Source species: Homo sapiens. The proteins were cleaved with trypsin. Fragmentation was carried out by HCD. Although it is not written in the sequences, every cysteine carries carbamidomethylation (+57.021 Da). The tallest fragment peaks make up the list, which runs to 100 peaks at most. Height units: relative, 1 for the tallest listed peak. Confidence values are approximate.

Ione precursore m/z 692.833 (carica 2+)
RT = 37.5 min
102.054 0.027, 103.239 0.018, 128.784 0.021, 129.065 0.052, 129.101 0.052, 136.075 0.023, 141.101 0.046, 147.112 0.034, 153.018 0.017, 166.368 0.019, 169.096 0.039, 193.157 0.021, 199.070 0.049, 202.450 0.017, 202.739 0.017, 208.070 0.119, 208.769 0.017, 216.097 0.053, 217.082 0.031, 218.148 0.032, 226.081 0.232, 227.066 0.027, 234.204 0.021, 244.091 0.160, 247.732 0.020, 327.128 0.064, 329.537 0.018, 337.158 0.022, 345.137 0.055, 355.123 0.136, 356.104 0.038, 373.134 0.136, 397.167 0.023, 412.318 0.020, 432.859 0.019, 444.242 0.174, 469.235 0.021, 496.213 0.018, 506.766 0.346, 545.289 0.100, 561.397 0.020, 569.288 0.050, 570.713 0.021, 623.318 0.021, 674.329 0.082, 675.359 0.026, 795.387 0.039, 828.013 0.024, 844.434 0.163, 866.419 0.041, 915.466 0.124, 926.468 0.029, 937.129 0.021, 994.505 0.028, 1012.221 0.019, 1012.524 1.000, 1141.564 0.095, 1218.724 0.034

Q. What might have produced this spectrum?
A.
- (ac)-NSEPAGLETPEAK: confident

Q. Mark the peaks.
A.
y1 +K: 147.112
y2 +A: 218.148
y4 +PE: 444.242
y5 +T: 545.289
y6 +E: 674.329
y8 +GL: 844.434
y9 +A: 915.466
y10 +P: 1012.524
y10++: 506.766
y11 +E: 1141.564
b2 +(ac)-NS: 244.091
b3 +E: 373.134
y1-H2O: 129.101
y10-H2O: 994.505
b2-H2O: 226.081
b2-NH3: 227.066
b3-H2O: 355.123
b3-NH3: 356.104
a1: 129.065
a2: 216.097
a3: 345.137
int(PA-CO): 141.101
int(PA): 169.096
int(SE-H2O): 199.070
int(SE): 217.082
int(PAGLET): 569.288
imm E: 102.054

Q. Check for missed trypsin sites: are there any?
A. There are none.

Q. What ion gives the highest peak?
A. The ion y10 gives the peak at m/z 1012.524; it corresponds to the last 10 residues (PAGLETPEAK), charge 1+.

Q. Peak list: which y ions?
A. y1, y2, y4, y5, y6, y8, y9, y10 and y11.